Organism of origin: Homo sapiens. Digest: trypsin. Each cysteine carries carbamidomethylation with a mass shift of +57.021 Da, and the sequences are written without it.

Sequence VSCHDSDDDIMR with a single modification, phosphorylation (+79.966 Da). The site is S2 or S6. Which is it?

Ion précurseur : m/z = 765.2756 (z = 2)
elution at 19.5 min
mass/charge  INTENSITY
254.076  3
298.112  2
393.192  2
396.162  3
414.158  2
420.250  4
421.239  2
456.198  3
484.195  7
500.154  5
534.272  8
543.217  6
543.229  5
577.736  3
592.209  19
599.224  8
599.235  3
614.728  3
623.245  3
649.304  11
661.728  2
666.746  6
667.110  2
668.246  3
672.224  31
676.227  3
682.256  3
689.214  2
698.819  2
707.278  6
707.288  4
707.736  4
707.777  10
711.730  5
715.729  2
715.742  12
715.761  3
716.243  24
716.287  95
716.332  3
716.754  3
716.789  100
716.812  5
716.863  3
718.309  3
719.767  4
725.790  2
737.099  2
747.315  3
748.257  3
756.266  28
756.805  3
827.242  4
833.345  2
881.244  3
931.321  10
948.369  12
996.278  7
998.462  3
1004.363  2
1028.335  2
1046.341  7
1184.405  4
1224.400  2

The modification lies on S6, hence VSCHDS(+79.97)DDDIMR. Ion evidence (y9 2+ at 592.209, y10 2+ at 672.224 and y7 at 931.321) fits S6, not S2.

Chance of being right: 0.99
Fragment matches: 484.195 -> b4; 500.154 -> internal SCHD; 534.272 -> y4; 543.217 -> y9-H3PO4 2+; 592.209 -> y9 2+; 599.224 -> b5; 623.245 -> y10-H3PO4 2+; 649.304 -> y5; 666.746 -> y11-H3PO4 2+; 668.246 -> b6-H3PO4; 672.224 -> y10 2+; 715.742 -> y11 2+; 716.287 -> prec-H3PO4 2+; 716.789 -> prec-H3PO4 2+ iso1; 756.266 -> prec-H2O 2+; 833.345 -> y7-H3PO4; 881.244 -> b7; 931.321 -> y7; 948.369 -> y8-H3PO4; 996.278 -> b8; 1028.335 -> y8-H2O; 1046.341 -> y8; 1224.400 -> b10